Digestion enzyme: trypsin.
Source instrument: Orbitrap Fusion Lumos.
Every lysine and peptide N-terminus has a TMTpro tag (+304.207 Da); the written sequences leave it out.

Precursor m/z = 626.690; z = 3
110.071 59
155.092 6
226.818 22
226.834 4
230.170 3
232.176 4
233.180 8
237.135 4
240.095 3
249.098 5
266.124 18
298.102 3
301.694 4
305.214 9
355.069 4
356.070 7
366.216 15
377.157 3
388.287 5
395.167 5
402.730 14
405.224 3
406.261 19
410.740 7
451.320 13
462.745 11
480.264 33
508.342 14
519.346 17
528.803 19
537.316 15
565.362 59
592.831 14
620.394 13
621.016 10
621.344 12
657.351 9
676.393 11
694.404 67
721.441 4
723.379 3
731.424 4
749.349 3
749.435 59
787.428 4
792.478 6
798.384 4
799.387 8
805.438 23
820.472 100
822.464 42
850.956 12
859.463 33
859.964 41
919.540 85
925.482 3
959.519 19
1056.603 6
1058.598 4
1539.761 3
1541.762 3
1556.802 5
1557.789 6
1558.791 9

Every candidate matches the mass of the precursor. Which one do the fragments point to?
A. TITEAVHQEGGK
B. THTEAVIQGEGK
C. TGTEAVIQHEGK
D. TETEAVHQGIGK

Candidate A, TITEAVHQEGGK.

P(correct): 0.99
Labelled peaks:
110.071	imm(H)
237.135	int(VH)
266.124	int(HQ)
305.214	whole tag
377.157	int(HQE-H2O)
395.167	int(HQE)
402.730	y5-H2O²⁺
406.261	b1
451.320	y1
480.264	y6²⁺
508.342	y2
519.346	b2
528.803	b7²⁺
565.362	y3
592.831	b8²⁺
620.394	b3
621.016	precursor-NH3³⁺
657.351	b9²⁺
676.393	y4-H2O
694.404	y4
721.441	a4
731.424	b4-H2O
749.435	b4
792.478	a5
805.438	y5-NH3
820.472	b5
822.464	y5
919.540	b6
959.519	y6
1056.603	b7
1058.598	y7